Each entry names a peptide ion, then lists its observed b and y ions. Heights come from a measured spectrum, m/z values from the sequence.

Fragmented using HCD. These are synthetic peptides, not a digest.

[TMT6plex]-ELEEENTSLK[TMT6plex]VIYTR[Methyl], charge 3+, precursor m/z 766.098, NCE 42
189.135	99	y1
290.182	14	y2
359.213	100	b1
453.246	22	y3
472.297	44	b2
511.832	6	y6++
566.330	21	y4
568.374	8	y7++
601.339	59	b3
611.890	9	y8++
662.414	9	y9++
665.398	22	y5
719.435	12	y10++
730.382	52	b4
783.956	8	y11++
816.448	34	b10++
848.478	8	y12++
859.425	40	b5
865.982	19	b11++
912.999	7	y13++
922.524	5	b12++
969.541	7	y14++
973.468	20	b6
1022.656	7	y6
1074.515	9	b7
1135.740	4	y7
1161.547	10	b8
1222.772	9	y8
1274.631	9	b9
1323.820	3	y9
1437.863	3	y10
1566.905	5	y11

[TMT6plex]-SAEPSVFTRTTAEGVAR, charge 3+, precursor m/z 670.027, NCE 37
175.119	93	y1
246.156	6	y2
266.148	2	y5++
317.202	20	b1
388.239	19	b2
402.246	64	y4
517.282	100	b3
531.289	21	y5
602.326	24	y6
602.830	18	b9++
604.823	5	y11++
614.335	2	b4
653.354	5	b10++
654.357	7	y12++
701.367	54	b5
703.373	32	y7
703.878	4	b11++
739.396	11	b12++
746.399	99	y14++
800.435	44	b6
803.917	42	b13++
804.421	74	y8
810.921	13	y15++
832.428	85	b14++
846.439	20	y16++
881.962	44	b15++
917.481	37	b16++
947.504	12	b7

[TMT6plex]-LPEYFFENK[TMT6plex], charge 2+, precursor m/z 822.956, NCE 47
343.254	100	b1
376.276	44	y1
440.307	8	b2
490.319	38	y2
569.350	29	b3
619.361	15	y3
732.413	11	b4
766.430	14	y4
879.481	3	b5
913.498	5	y5
1076.561	3	y6
1302.657	3	y8

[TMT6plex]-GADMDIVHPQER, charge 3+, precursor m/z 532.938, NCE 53
175.119	36	y1
265.140	2	y4++
287.192	15	b1
304.162	9	y2
358.229	15	b2
432.220	8	y3
473.256	100	b3
529.273	40	y4
604.296	15	b4
666.332	5	y5
719.323	83	b5
765.400	1	y6
832.407	2	b6

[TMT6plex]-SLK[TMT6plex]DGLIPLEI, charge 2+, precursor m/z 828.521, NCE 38
132.102	1	y1
261.145	5	y2
317.202	3	b1
374.229	3	y3
430.286	2	b2
471.281	18	y4
480.300	23	b5++
536.842	100	b6++
584.365	4	y5
593.384	85	b7++
641.910	9	b8++
698.452	10	b9++
762.974	6	b10++
787.544	2	b3
902.571	7	b4
959.593	7	b5
1072.677	24	b6
1185.761	15	b7

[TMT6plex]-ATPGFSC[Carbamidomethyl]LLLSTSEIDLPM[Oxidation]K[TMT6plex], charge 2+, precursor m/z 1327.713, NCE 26
301.207	12	b1
376.276	15	y1
402.255	36	b2
620.364	93	y3
703.398	7	b5
733.448	100	y4
790.430	9	b6
848.475	26	y5
961.559	16	y6
1063.544	20	b8
1090.602	10	y7
1127.089	34	y18++
1176.628	36	b9
1177.634	39	y8
1278.681	21	y9
1289.713	56	b10
1365.713	43	y10
1376.745	24	b11
1477.792	9	b12
1478.797	33	y11
1591.881	14	y12
1693.867	17	b14
1806.951	14	b15
1921.978	47	b16

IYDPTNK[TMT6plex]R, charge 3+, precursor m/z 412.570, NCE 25
175.119	3	y1
277.155	4	b2
374.237	1	y4++
392.182	2	b3
422.764	100	y5++
480.277	58	y6++
561.809	67	y7++

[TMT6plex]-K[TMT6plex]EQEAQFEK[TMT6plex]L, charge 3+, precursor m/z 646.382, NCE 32
294.218	8	b1++
358.739	29	b2++
422.768	24	b3++
487.290	77	b4++
489.360	31	y2
522.808	51	b5++
586.837	100	b6++
618.402	35	y3
660.372	39	b7++
716.471	3	b2
724.893	36	b8++
765.471	48	y4
844.529	1	b3
893.529	17	y5
964.567	19	y6
973.572	7	b4
1044.609	7	b5
1093.609	5	y7
1172.668	4	b6
1221.668	5	y8
1350.710	1	y9
1448.779	3	b8